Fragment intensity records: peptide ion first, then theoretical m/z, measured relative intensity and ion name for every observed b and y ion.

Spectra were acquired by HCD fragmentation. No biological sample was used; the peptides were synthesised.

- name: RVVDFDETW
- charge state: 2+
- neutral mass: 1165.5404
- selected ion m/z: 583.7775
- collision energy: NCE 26
mz | Abund | assignment
205.097 | 77 | y1
256.177 | 2 | b2
306.145 | 44 | y2
355.245 | 7 | b3
366.687 | 2 | b6++
431.209 | 3 | b7++
435.187 | 1 | y3
470.272 | 12 | b4
481.733 | 9 | b8++
617.341 | 12 | b5
732.367 | 25 | b6
861.410 | 72 | b7
962.458 | 100 | b8

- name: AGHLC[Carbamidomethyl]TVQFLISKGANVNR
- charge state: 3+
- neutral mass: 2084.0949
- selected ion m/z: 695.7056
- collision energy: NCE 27
mz | Abund | assignment
175.119 | 9 | y1
266.125 | 42 | b3
379.209 | 27 | b4
379.717 | 9 | y7++
423.233 | 28 | y8++
434.211 | 9 | b8++
479.775 | 12 | y9++
507.745 | 32 | b9++
536.317 | 7 | y10++
539.240 | 8 | b5
564.287 | 8 | b10++
573.310 | 11 | y5
630.332 | 97 | y6
673.881 | 8 | y12++
739.356 | 8 | b7
758.427 | 25 | y7
773.939 | 23 | y14++
845.459 | 93 | y8
853.954 | 100 | y15++
867.414 | 34 | b8
910.496 | 87 | y16++
958.543 | 42 | y9
1014.483 | 33 | b9
1071.627 | 9 | y10
1127.567 | 36 | b10
1240.651 | 21 | b11

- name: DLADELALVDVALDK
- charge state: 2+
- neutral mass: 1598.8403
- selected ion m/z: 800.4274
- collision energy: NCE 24
mz | Abund | assignment
147.113 | 3 | y1
229.118 | 44 | b2
262.140 | 11 | y2
300.155 | 20 | b3
375.224 | 11 | y3
415.182 | 16 | b4
446.261 | 17 | y4
544.225 | 32 | b5
545.329 | 9 | y5
657.309 | 30 | b6
660.356 | 43 | y6
686.372 | 2 | y13++
728.346 | 34 | b7
759.425 | 60 | y7
841.430 | 19 | b8
872.509 | 69 | y8
940.499 | 10 | b9
943.546 | 100 | y9
1055.526 | 2 | b10
1056.630 | 40 | y10
1154.594 | 2 | b11
1185.672 | 16 | y11
1225.631 | 3 | b12
1300.699 | 28 | y12
1371.737 | 18 | y13